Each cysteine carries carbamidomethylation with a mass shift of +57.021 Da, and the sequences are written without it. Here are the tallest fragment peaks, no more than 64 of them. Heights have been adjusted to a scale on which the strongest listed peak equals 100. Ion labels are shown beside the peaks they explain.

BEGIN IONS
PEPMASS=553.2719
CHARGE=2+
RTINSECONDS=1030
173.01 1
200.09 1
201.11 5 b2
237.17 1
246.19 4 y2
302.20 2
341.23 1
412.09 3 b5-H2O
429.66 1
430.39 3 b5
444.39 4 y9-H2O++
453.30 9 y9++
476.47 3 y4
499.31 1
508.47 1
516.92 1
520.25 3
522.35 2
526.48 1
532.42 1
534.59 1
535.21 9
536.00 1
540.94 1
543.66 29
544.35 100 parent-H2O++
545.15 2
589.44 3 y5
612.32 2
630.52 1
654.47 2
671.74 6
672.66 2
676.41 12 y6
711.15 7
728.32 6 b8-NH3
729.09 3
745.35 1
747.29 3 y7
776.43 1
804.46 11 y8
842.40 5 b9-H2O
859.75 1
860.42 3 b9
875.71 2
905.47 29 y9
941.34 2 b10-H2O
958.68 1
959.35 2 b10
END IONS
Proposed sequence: AETGASLDDVK (prob. 99%)
Modifications: none
Mass error: -0.6 ppm
Explained intensity: 70%
Backbone bonds with an ion: 8 of 10
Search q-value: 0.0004
Residues the ladder does not order: A1-E2

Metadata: Species in the dataset: Acetobacterium wieringae and Anaerotignum neopropionicum DSM 3847. Conditions of this sample: strain: Acetobacterium wieringae strain JM + Anaerotignum neopropionicum DSM 3847; material: cell pellet; treatment: carbon monoxide with 20 mM acetate; medium: basal medium with 1 mM formate, 0.1 g/L yeast extract, 20 mM acetate, CO/N2/CO2 (50:30:20) headspace; time: day 15; extract: SDS lysate, in-gel trypsin digest; fraction: gel slice 2. Proteins were proteolysed with trypsin. Fragmentation was carried out by CID, with LTQ Orbitrap as the instrument. Expect fragment mass errors of up to 0.5 m/z.